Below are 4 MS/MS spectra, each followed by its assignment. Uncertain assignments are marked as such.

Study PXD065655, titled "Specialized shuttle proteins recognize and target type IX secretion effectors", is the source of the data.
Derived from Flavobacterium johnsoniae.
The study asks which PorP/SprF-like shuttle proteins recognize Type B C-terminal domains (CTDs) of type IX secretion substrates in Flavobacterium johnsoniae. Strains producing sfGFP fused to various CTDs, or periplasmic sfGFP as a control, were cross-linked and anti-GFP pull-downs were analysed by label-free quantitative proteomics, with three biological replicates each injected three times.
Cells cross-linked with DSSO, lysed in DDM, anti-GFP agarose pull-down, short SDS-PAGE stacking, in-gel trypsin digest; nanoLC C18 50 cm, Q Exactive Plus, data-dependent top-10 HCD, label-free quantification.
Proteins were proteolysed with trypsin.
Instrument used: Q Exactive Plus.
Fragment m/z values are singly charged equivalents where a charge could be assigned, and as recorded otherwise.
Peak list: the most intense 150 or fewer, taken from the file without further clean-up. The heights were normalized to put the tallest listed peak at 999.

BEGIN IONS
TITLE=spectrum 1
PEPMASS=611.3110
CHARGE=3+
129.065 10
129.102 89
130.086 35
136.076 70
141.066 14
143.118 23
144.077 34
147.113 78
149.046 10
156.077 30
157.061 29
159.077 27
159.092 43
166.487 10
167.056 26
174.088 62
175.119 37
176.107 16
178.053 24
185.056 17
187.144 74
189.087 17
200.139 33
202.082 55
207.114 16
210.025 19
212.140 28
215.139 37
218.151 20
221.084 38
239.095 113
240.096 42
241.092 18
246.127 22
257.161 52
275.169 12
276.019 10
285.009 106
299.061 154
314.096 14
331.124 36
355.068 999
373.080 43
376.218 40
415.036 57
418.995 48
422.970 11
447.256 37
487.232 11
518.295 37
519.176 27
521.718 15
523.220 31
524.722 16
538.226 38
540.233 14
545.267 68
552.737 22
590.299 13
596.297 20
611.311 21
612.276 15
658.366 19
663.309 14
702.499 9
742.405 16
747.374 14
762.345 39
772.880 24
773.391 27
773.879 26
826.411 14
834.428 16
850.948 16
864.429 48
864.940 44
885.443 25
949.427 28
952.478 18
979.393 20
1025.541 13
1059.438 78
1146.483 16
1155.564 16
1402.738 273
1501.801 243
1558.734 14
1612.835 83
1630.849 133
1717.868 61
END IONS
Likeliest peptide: NSEVSLHIYD(+57.02)VAAGTAK, moderate
Peak labels: 147.113 = y1, 218.151 = y2, 376.218 = y4, 447.256 = y5, 518.295 = y6, 952.478 = y9, 658.366 = y12^2, 1402.738 = y13, 1501.801 = y14, 1630.849 = y15, 1717.868 = y16, 202.082 = b2, 331.124 = b3, 129.102 = y1-H2O, 130.086 = y1-NH3, 200.139 = y2-H2O, 742.405 = y14-H2O^2, 1612.835 = y15-H2O, 185.056 = b2-NH3, 314.096 = b3-NH3, 174.088 = a2, 611.311 = parent^3, 136.076 = imm. Y

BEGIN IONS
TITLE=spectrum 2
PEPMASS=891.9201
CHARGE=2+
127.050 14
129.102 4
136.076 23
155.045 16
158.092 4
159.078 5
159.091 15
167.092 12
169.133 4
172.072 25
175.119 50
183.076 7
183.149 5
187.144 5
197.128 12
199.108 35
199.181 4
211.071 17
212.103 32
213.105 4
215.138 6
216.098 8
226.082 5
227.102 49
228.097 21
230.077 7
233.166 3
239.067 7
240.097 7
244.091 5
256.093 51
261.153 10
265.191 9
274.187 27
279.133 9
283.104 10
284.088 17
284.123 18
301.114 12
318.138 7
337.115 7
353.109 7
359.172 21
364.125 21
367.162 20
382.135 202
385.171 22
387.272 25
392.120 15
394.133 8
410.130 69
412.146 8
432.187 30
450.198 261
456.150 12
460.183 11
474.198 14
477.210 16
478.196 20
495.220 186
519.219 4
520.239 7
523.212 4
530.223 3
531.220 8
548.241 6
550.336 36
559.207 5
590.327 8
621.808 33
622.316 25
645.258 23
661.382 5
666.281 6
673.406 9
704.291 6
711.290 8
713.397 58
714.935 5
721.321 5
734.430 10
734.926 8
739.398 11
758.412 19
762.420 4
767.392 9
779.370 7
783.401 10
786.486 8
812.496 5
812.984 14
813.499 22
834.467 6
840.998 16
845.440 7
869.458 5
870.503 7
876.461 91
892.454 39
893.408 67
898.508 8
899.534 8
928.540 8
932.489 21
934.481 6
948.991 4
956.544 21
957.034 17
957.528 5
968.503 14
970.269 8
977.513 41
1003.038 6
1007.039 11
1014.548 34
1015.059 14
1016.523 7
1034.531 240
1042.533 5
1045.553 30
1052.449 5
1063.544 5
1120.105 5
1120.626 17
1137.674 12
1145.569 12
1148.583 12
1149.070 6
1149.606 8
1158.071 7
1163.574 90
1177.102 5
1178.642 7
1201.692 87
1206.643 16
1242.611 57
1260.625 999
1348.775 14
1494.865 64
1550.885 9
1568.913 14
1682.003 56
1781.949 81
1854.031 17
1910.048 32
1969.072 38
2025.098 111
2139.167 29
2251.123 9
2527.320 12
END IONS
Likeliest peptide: ESNGLPEGTYYYIVR + a sodium ion in place of a proton (+21.982 Da) (site open), strong
Protein match: Conserved repeat domain protein (Fjoh_3952, A5FCV7)
Peak labels: 175.119 = y1, 274.187 = y2, 387.272 = y3, 550.336 = y4, 713.397 = y5, 876.461 = y6, 977.513 = y7, 1034.531 = y8, 1163.574 = y9, 1260.625 = y10, 239.067 = b2, 353.109 = b3, 410.130 = b4, 523.212 = b5, 158.092 = y1-NH3, 1016.523 = y8-H2O, 1145.569 = y9-H2O, 1242.611 = y10-H2O, 621.808 = y10-H2O^2, 392.120 = b4-H2O, 211.071 = a2, 382.135 = a4, 495.220 = a5, 159.078 = GT internal, 172.072 = NG internal, 199.108 = PE-CO internal, 227.102 = PE internal, 284.123 = PEG internal, 385.171 = PEGT internal, 136.076 = imm. Y

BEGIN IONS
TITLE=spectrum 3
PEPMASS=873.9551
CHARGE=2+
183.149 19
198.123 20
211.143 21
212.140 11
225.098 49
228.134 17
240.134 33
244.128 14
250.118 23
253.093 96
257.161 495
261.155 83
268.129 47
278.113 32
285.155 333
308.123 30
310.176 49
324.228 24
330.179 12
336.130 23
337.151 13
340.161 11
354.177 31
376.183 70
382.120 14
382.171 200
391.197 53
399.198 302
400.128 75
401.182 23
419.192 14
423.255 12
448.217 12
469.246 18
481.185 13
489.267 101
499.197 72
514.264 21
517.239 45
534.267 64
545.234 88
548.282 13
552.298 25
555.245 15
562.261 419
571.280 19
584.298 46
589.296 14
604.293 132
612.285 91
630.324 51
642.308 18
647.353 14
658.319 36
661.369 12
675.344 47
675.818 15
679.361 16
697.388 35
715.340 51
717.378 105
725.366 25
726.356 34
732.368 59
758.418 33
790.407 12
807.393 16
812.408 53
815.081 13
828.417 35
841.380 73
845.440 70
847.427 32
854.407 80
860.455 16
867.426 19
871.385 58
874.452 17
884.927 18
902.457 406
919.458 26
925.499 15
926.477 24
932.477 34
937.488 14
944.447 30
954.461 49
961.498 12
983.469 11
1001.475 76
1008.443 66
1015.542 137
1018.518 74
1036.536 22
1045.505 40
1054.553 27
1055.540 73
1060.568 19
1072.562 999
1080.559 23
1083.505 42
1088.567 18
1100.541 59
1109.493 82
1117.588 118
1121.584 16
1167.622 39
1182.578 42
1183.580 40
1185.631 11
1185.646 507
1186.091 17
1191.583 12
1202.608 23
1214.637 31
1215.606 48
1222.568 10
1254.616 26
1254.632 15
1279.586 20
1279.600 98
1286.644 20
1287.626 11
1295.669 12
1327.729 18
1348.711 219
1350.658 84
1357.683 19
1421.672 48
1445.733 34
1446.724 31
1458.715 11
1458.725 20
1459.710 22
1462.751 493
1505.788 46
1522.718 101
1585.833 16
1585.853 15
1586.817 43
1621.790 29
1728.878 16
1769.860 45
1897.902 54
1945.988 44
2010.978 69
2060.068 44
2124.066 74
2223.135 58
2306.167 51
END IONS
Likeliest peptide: unknown

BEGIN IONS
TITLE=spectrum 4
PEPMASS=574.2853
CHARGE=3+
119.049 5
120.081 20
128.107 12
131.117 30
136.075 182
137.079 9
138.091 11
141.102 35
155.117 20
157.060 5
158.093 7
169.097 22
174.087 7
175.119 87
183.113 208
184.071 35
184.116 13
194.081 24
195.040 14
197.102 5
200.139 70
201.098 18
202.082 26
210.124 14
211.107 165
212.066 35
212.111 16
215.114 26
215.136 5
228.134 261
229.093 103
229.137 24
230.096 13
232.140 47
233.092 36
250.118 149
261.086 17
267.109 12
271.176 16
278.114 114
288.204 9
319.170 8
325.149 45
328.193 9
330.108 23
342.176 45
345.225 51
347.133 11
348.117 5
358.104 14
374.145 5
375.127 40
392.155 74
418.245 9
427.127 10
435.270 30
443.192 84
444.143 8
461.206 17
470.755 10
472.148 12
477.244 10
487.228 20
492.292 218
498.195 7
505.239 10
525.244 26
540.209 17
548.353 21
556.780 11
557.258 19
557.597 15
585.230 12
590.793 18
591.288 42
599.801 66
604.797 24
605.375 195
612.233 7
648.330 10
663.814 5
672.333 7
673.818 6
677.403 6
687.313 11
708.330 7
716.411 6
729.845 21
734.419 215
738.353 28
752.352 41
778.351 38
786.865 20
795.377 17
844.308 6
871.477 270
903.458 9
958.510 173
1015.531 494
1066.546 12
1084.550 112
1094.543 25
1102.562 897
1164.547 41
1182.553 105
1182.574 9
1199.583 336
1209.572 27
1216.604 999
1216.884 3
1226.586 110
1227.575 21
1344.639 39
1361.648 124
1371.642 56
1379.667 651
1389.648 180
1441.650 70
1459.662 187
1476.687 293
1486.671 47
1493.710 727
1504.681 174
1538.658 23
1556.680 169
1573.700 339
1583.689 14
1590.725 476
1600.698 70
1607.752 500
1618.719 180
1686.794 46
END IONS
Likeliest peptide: no confident match